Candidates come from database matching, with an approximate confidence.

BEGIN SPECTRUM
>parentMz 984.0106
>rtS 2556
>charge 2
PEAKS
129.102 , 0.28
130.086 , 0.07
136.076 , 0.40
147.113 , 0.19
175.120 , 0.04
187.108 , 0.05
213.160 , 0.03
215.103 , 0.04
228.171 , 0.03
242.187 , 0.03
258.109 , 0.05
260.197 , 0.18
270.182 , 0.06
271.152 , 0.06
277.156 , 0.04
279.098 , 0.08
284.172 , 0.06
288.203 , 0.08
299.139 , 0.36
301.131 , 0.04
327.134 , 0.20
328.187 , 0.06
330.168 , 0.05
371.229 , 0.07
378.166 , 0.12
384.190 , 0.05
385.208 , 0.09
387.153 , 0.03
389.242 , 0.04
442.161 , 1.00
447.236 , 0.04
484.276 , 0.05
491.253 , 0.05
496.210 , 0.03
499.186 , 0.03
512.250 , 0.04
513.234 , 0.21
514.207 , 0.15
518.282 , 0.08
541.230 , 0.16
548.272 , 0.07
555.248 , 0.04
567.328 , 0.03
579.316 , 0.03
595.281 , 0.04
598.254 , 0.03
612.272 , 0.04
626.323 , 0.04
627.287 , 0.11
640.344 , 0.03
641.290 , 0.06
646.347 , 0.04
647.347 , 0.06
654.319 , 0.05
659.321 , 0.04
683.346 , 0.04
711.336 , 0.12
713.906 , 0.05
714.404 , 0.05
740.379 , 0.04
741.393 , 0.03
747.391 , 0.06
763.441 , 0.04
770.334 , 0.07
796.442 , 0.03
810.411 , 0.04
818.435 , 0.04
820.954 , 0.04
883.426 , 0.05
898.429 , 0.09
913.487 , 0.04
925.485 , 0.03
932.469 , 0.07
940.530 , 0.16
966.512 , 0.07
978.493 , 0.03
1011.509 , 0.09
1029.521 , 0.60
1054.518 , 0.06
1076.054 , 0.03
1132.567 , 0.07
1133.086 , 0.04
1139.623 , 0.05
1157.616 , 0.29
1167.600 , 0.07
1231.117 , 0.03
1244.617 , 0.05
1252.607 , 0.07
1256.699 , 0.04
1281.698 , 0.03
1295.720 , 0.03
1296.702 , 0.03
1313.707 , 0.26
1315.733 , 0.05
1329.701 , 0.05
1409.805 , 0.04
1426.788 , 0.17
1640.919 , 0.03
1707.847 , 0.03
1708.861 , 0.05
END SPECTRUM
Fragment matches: {"147.113": "y1 +K", "260.197": "y2 +L", "389.242": "y3 +E", "518.282": "y4 +E", "646.347": "y5 +Q", "747.391": "y6 +T", "818.435": "y7 +A", "932.469": "y8 +N", "1029.521": "y9 +P", "1157.616": "y10 +K", "579.316": "y10^2", "1256.699": "y11 +V", "1313.707": "y12 +G", "1426.788": "y13 +L", "713.906": "y13^2", "763.441": "y14^2 +V", "820.954": "y15^2 +D", "327.134": "b2 +YY", "442.161": "b3 +D", "541.230": "b4 +V", "654.319": "b5 +L", "711.336": "b6 +G", "810.411": "b7 +V", "1707.847": "b15", "129.102": "y1-H2O", "130.086": "y1-NH3", "242.187": "y2-H2O", "371.229": "y3-H2O", "1011.509": "y9-H2O", "1139.623": "y10-H2O", "1295.720": "y12-H2O", "1296.702": "y12-NH3", "1132.567": "b10-NH3", "299.139": "a2", "513.234": "a4", "626.323": "a5", "683.346": "a6", "187.108": "int(DV-CO)", "213.160": "int(VL)", "215.103": "int(DV)", "228.171": "int(VK)", "258.109": "int(QE)", "270.182": "int(VLG)", "279.098": "int(YD)", "328.187": "int(DVL)", "378.166": "int(YDV)", "384.190": "int(PNAT)", "385.208": "int(DVLG)", "387.153": "int(QEE)", "491.253": "int(YDVL)", "512.250": "int(PNATQ)", "641.290": "int(PNATQE)", "136.076": "immonium Y", "714.404": "y13^2 isotope", "1708.861": "b15 isotope"}
Best candidate: YYDVLGVKPNATQEELK (firm)
Modifications: none
Formula: C89H139N21O29
Theoretical neutral mass: 1966.0048 Da
Mass error: +1.0 ppm
Explained intensity: 74%
Protein: DnaJ homolog subfamily A member 1 (DNAJA1, P31689)
Residues: 7-23
Protein's organism: Homo sapiens
Observed mass: 1966.007 Da

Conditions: The sample is from Homo sapiens. Experimental condition: clinical group: histologically normal; time: adult; material: monocytes; extract: basic reversed-phase peptide fractionation; method: basic reversed-phase fractionation, LTQ Orbitrap Elite; fraction: 15. Fragmented by HCD.